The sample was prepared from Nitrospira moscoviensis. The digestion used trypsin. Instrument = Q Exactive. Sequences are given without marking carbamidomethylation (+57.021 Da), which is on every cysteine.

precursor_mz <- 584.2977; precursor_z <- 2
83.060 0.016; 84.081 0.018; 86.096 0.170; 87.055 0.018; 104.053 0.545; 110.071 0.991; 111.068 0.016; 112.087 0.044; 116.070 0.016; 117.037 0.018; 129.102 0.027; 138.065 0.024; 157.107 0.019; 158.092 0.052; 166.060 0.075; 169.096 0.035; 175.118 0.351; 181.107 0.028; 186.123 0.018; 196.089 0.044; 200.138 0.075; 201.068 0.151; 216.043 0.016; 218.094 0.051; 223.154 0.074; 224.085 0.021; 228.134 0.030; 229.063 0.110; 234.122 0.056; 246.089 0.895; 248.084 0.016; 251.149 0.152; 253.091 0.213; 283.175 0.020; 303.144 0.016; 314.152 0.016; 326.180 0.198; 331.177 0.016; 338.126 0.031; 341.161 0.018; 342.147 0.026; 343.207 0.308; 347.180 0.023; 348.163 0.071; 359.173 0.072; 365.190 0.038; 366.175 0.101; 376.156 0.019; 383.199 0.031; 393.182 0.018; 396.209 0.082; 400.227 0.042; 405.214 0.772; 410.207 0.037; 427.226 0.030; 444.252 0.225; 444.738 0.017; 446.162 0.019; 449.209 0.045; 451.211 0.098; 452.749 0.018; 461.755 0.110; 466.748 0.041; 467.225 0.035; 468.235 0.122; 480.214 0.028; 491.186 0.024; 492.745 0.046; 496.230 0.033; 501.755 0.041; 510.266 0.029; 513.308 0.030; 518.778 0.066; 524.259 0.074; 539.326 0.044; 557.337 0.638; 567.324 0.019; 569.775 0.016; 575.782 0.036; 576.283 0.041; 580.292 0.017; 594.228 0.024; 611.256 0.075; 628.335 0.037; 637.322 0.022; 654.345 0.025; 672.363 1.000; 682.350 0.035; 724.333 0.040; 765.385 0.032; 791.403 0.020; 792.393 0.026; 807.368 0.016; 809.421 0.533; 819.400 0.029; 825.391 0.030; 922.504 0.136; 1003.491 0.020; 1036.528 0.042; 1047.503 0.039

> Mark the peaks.
175.118 [y1+] | 343.207 [y3+] | 444.252 [y4+] | 557.337 [y5+] | 672.363 [y6+] | 809.421 [y7+] | 405.214 [y7++] | 922.504 [y8+] | 461.755 [y8++] | 518.778 [y9++] | 246.089 [b2+] | 359.173 [b3+] | 496.230 [b4+] | 611.256 [b5+] | 724.333 [b6+] | 825.391 [b7+] | 157.107 [y1-H2O+] | 158.092 [y1-NH3+] | 326.180 [y3-NH3+] | 427.226 [y4-NH3+] | 539.326 [y5-H2O+] | 791.403 [y7-H2O+] | 792.393 [y7-NH3+] | 396.209 [y7-H2O++] | 452.749 [y8-H2O++] | 510.266 [y9-NH3++] | 229.063 [b2-NH3+] | 341.161 [b3-H2O+] | 342.147 [b3-NH3+] | 594.228 [b5-NH3+] | 218.094 [a2+] | 331.177 [a3+] | 468.235 [a4+] | 575.782 [p-NH3++] | 169.096 [int(PA)] | 200.138 [int(NL-CO)] | 223.154 [int(LH-CO)] | 228.134 [int(NL)] | 251.149 [int(LH)] | 253.091 [int(HD)] | 365.190 [int(NLH)] | 366.175 [int(LHD)] | 467.225 [int(HDLT)] | 480.214 [int(NLHD)] | 86.096 [imm L/I] | 87.055 [imm N] | 104.053 [imm M] | 110.071 [imm H] | 112.087 [imm R-NH3] | 576.283 [p-NH3++ M+1]

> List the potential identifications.
MNLHDLTPAR
Confidence: near certain

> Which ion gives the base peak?
That peak, m/z 672.363, is y6+: the last 6 residues (DLTPAR), charge 1+.

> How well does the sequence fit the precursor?
The error is -4.9 ppm, given a calculated m/z of 584.3006.